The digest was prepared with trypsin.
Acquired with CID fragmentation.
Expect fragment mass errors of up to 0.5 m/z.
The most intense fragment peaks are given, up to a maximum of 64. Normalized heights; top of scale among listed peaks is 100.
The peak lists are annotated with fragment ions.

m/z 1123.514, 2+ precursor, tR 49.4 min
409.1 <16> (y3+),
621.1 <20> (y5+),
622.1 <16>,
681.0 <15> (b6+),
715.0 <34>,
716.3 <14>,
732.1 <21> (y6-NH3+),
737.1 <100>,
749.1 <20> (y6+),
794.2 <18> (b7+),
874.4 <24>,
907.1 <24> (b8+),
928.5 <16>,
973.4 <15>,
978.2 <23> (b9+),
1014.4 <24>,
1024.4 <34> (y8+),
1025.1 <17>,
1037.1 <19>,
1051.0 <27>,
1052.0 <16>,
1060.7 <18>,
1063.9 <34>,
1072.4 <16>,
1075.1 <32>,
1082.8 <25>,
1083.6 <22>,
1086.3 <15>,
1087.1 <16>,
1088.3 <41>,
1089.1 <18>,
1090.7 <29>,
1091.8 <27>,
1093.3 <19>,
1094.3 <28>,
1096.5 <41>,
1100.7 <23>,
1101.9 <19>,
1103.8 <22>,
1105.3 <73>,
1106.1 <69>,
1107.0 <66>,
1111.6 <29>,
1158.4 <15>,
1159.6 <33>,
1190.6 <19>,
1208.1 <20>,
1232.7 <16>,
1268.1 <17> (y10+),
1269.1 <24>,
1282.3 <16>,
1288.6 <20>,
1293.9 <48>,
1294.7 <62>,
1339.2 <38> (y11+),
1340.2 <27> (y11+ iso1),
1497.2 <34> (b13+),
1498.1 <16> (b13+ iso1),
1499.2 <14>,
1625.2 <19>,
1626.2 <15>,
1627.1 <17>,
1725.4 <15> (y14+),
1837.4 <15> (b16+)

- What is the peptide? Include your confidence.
  HAAQLC[Carbamidomethyl]LLAEDC[Carbamidomethyl]DQPDYVK (confidence 0.99)

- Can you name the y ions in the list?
  y3, y5, y6, y8, y10, y11 and y14.

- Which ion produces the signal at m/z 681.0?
  That peak, m/z 681.0, is b6+: the first 6 residues (HAAQLC), charge 1+.

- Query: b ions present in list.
  b6, b7, b8, b9, b13 and b16.